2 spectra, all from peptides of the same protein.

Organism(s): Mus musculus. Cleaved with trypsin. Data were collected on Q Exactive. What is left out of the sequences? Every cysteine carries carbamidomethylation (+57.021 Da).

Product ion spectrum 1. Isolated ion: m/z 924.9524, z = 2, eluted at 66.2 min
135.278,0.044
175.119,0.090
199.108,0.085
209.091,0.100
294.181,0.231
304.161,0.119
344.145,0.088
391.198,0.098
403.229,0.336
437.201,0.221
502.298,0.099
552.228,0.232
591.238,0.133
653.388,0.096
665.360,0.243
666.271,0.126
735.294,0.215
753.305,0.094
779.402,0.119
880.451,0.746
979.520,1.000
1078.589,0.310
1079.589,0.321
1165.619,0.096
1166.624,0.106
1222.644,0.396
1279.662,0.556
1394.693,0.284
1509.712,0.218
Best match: EPLDDGGSVVTNYVVER
Probability correct: 99%
Runners-up: none
Assigned peaks:
979.520,y8
880.451,y7
1279.662,y12
1222.644,y11
403.229,y3
1079.589,y9+i
1078.589,y9
1394.693,y13
665.360,y5
552.228,b5-H2O
437.201,b4-H2O
1509.712,y14
666.271,b7-H2O
779.402,y6
304.161,y2
1166.624,y10+i
209.091,b2-H2O
502.298,y4
1165.619,y10
753.305,b8-H2O
175.119,y1
344.145,LDD internal
199.108,a2

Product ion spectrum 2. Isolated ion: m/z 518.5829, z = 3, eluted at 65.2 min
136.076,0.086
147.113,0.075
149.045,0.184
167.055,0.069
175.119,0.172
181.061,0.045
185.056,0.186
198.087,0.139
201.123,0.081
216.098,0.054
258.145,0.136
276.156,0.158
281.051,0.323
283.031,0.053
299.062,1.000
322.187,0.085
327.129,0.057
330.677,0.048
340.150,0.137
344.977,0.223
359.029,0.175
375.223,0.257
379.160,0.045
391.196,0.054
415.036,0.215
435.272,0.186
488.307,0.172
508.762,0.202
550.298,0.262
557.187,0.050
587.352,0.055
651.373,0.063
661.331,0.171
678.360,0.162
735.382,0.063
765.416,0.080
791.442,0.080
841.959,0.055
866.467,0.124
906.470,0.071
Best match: DDGGTEITNYIVEK
Probability correct: 99%
Runners-up: none
Assigned peaks:
375.223,y3
488.307,y4
276.156,y2
198.087,GGT-H2O internal
258.145,y2-H2O
866.467,y7
136.076,Imm-Y
765.416,y6
147.113,y1
651.373,y5
391.196,NYI internal
216.098,GGT internal
557.187,b6-H2O
379.160,TNY internal
Further peaks fit a co-eluting peptide: QDLQDLFR/2 at m/z 517.77, with y1 175.119, y2 322.187, y3 435.272, y4 550.298, y5 678.360, y6 791.442, y7 906.470

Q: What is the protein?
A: Titin (Ttn, A2ASS6).